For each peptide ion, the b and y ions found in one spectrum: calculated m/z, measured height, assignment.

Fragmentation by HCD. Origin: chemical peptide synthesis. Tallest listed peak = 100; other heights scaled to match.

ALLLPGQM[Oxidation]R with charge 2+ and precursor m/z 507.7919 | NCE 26
- [175.119:1] = y1
- [185.128:20] = b2
- [298.213:58] = b3
- [302.647:23] = y5++
- [322.154:1] = y2
- [359.189:7] = y6++
- [411.297:6] = b4
- [415.731:1] = y7++
- [450.213:1] = y3
- [507.234:2] = y4
- [604.287:100] = y5
- [717.371:14] = y6
- [830.455:9] = y7

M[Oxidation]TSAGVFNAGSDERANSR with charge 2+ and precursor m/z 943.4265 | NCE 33
- [175.119:29] = y1
- [249.090:28] = b2
- [262.151:10] = y2
- [336.122:3] = b3
- [376.194:9] = y3
- [407.159:3] = b4
- [447.231:34] = y4
- [464.181:8] = b5
- [496.231:6] = y9++
- [531.750:14] = y10++
- [563.249:6] = b6
- [588.771:8] = y11++
- [603.332:21] = y5
- [662.305:16] = y12++
- [710.318:3] = b7
- [711.840:6] = y13++
- [732.375:100] = y6
- [740.350:16] = y14++
- [775.869:18] = y15++
- [819.385:48] = y16++
- [824.361:2] = b8
- [847.402:6] = y7
- [869.909:32] = y17++
- [895.398:5] = b9
- [934.434:29] = y8
- [991.455:7] = y9
- [1062.492:8] = y10
- [1154.478:4] = b12
- [1176.535:5] = y11
- [1323.604:9] = y12
- [1479.693:3] = y14

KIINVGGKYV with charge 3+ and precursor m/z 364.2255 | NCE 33
- [118.086:33] = y1
- [233.637:5] = y4++
- [242.186:37] = b2
- [262.147:6] = y5++
- [281.150:68] = y2
- [311.682:2] = y6++
- [355.270:100] = b3
- [409.245:27] = y3
- [466.266:48] = y4
- [469.313:87] = b4
- [523.287:97] = y5
- [568.382:8] = b5
- [622.356:4] = y6
- [682.425:2] = b7

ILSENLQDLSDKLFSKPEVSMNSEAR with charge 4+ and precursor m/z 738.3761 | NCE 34
- [175.119:46] = y1
- [227.175:56] = b2
- [246.156:24] = y2
- [557.293:5] = b5
- [560.259:29] = y10++
- [576.274:16] = y5
- [624.306:14] = y11++
- [718.356:6] = y19+++
- [741.356:12] = y13++
- [761.042:9] = y20+++
- [794.346:37] = y7
- [797.898:8] = y14++
- [852.446:6] = b15++
- [893.415:29] = y8
- [908.776:12] = y24+++
- [946.471:7] = y25+++
- [962.975:8] = y17++
- [1019.517:19] = y18++
- [1077.031:18] = y19++
- [1119.510:100] = y10
- [1141.060:14] = y20++
- [1197.602:9] = y21++
- [1334.637:14] = y12
- [1481.705:8] = y13

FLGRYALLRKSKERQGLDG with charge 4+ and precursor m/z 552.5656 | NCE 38
- [191.066:41] = y2
- [261.160:11] = b2
- [545.830:7] = b9++
- [573.677:7] = b14+++
- [635.371:63] = b16+++
- [637.346:6] = b5
- [637.352:6] = y11++
- [645.331:8] = y6
- [649.701:79] = y17+++
- [673.065:17] = b17+++
- [687.396:100] = y18+++
- [711.408:44] = b18+++
- [750.436:9] = y13++
- [785.955:9] = y14++
- [821.467:7] = b7
- [867.487:9] = y15++
- [902.469:8] = y8

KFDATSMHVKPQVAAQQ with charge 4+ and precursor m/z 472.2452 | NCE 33
- [147.076:100] = y1
- [275.135:1] = y2
- [276.171:9] = b2
- [282.145:1] = b5++
- [391.198:7] = b3
- [414.882:2] = b11+++
- [457.568:5] = b12+++
- [459.711:22] = b8++
- [462.235:4] = b4
- [475.582:41] = y13+++
- [490.590:13] = b13+++
- [499.261:54] = y14+++
- [509.245:12] = b9++
- [514.270:25] = b14+++
- [537.949:19] = b15+++
- [553.309:1] = y10++
- [563.282:2] = b5
- [573.292:5] = b10++
- [580.635:6] = b16+++
- [621.819:3] = b11++
- [644.336:8] = y6
- [650.314:4] = b6
- [685.848:14] = b12++
- [712.869:4] = y13++
- [735.382:9] = b13++
- [748.388:4] = y14++
- [770.901:13] = b14++
- [781.355:9] = b7
- [806.419:11] = b15++
- [918.414:4] = b8
- [1017.482:7] = b9
- [1145.577:2] = b10